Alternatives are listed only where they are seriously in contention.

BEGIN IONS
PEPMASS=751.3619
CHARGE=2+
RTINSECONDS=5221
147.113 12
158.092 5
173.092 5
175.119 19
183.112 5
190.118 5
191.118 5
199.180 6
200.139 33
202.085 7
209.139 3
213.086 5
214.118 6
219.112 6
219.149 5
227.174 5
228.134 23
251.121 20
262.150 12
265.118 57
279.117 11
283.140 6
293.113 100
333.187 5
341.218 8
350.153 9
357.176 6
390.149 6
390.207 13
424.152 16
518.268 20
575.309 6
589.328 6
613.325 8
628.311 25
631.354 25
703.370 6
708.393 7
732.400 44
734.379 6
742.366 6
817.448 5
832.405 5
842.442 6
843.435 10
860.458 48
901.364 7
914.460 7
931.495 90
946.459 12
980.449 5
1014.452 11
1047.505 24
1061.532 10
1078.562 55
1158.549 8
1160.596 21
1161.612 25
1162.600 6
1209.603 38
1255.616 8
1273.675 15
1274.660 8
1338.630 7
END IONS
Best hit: YEMFAQTLQQSR
Confidence in the match: secure
Modifications: none
Formula: C65H100N18O21S
Theoretical neutral mass: 1500.7031 Da
Error: +4.1 ppm
Bond coverage: 10 of 11
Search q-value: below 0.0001
Species: Homo sapiens
Observed mass: 1500.709 Da
What each peak is: 293.113 = b2+, 931.495 = y8+, 265.118 = a2+, 1078.562 = y9+, 860.458 = y7+, 732.400 = y6+, 1209.603 = y10+, 631.354 = y5+, 251.121 = int MF-CO, 518.268 = y4+, 175.119 = y1+, 424.152 = b3+, 390.207 = y3+, 262.150 = y2+, 279.117 = int MF, 843.435 = y7-NH3+, 1061.532 = y9-NH3+, 350.153 = int MFA, 914.460 = y8-NH3+, 842.442 = y7-H2O+, 219.112 = int FA, 158.092 = y1-NH3+, 191.118 = int FA-CO

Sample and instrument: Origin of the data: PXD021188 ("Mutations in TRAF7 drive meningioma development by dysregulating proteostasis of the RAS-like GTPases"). organism=Homo sapiens. Recorded for this sample: material: primary meningeal cells; extract: tryptic digest, total proteome. Protease used: trypsin. Recorded on Q Exactive HF.